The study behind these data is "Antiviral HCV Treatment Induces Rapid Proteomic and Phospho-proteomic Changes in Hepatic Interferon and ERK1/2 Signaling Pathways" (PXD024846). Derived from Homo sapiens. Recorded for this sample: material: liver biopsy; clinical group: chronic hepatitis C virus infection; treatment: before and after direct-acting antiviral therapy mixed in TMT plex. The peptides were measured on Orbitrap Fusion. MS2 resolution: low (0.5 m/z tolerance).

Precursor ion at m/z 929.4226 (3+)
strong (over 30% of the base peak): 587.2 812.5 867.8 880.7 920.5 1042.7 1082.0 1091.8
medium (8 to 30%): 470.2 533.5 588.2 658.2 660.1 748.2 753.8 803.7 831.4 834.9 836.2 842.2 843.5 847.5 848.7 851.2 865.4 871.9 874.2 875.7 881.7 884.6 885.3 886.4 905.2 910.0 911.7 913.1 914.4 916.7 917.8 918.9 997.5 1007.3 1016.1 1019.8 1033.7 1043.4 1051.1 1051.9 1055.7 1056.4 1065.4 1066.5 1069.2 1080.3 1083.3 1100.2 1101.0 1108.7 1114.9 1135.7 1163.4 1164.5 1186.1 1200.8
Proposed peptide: unidentified